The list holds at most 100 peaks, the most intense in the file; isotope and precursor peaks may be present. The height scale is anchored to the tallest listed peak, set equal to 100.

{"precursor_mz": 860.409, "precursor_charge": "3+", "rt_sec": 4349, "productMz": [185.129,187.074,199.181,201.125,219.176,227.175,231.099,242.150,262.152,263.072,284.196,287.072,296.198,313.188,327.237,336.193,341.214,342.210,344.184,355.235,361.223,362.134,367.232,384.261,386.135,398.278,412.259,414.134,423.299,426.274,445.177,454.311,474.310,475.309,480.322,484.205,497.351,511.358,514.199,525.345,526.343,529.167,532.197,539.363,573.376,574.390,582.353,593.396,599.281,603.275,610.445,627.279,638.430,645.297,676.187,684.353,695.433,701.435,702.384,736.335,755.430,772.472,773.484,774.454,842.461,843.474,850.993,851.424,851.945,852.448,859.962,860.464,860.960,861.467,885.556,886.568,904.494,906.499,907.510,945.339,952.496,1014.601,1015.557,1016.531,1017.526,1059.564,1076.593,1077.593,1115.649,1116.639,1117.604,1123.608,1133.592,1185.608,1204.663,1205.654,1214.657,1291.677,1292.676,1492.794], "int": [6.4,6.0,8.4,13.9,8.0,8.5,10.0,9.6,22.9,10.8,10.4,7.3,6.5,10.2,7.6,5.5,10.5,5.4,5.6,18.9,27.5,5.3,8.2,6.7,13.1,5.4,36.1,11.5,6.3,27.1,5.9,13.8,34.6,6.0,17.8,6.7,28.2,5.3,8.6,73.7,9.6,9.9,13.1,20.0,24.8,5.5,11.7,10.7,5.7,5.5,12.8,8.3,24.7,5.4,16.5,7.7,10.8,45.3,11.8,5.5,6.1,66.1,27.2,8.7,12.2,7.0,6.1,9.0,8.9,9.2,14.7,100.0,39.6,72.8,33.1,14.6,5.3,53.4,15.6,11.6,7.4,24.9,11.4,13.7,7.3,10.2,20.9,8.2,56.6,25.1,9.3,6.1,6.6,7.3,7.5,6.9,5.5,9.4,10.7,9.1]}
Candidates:
#1 C[Trioxidation]YVDM[Oxidation]STVDADTVTELAQVIVSR (prob. 85%)
Modifications: trioxidation on C1 and oxidation on M5
Chemical formula: C106H175N27O43S2
Theoretical neutral mass: 2578.1778 Da
Explained intensity: 27%
Backbone bonds with an ion: 11 of 22
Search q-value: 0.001
Source protein: Cytokine-like nuclear factor N-PAC (GLYR1, Q49A26)
Position in protein: 356-378
Species: Homo sapiens
Measured neutral mass: 2578.205 Da
Fragment annotation:
262.152: y2
361.223: y3
474.310: y4
573.376: y5
701.435: y6
772.472: y7
885.556: y8
1014.601: y9
1115.649: y10
414.134: b3
529.167: b4
945.339: b8-18
287.072: a2
313.188: internal LAQ
344.184: internal TEL
412.259: internal LAQV
475.309: y4 13C

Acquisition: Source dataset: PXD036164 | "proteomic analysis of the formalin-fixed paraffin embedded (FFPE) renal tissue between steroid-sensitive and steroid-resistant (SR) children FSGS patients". The material is from Homo sapiens. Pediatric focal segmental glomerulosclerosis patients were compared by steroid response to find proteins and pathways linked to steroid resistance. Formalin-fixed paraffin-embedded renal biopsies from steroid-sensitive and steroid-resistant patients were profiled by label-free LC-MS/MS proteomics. Conditions of this sample: material: kidney biopsy, formalin-fixed paraffin-embedded; clinical group: focal segmental glomerulosclerosis (children). The proteins were cleaved with trypsin. The fragmentation method was HCD, and the measurements were made on Q Exactive HF.